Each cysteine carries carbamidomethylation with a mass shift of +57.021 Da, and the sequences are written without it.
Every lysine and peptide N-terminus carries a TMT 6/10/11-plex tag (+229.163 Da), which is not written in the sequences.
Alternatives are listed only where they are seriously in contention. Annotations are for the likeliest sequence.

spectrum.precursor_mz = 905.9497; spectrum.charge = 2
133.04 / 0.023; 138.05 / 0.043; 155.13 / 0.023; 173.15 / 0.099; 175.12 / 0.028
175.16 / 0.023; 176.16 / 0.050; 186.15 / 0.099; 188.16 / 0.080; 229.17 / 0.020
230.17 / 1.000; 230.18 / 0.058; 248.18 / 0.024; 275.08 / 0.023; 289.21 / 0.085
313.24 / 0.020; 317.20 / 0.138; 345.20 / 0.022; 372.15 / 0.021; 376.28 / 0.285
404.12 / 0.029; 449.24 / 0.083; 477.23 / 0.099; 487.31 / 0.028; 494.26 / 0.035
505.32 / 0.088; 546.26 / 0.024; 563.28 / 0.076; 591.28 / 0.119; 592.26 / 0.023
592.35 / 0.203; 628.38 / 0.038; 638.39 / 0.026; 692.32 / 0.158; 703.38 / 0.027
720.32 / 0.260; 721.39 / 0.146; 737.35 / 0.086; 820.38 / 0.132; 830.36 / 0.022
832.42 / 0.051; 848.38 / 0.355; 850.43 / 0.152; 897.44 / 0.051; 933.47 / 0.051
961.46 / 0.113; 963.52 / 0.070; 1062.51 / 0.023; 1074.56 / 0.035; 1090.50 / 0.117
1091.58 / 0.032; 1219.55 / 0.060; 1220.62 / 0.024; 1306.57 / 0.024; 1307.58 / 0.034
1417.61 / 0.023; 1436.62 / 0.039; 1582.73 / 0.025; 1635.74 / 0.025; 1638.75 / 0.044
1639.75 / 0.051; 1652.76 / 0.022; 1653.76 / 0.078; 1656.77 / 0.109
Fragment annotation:
  133.04 C(cam) immonium
  230.17 intact tag
  275.08 int(CN)
  289.21 a1
  317.20 b1
  372.15 int(NEQ)
  376.28 y1
  404.12 int(CNE)
  449.24 a2
  477.23 b2
  487.31 y2-18
  505.32 y2
  563.28 a3
  591.28 b3
  592.35 y3
  692.32 a4
  703.38 y4-18
  720.32 b4
  721.39 y4
  820.38 a5
  830.36 b5-18
  832.42 y5-18
  848.38 b5
  850.43 y5
  897.44 precursor-17(2+)
  933.47 a6
  961.46 b6
  963.52 y6
  1062.51 a7
  1074.56 y7-17
  1090.50 b7
  1091.58 y7
  1219.55 b8
  1220.62 y8
  1306.57 b9
  1307.58 b9 13C
  1417.61 b10-18
ID: SCNEQIEESEK
Reliability: high
PTMs: only the fixed ones
Precursor mass error: +1.6 ppm
Intensity explained: 78%
Bond coverage: 10 of 10
Source protein: Protein SCAF11 (SCAF11, Q99590)
Protein's organism: Homo sapiens
Observed mass: 1809.885 Da
Order not fixed by the main ion series: none

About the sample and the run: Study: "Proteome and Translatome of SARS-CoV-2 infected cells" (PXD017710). Taxon: Homo sapiens. Sample conditions: run type: fraction series; material: cells; fraction: 1. The digest was prepared with trypsin. Which instrument and fragmentation? Q Exactive HF and HCD.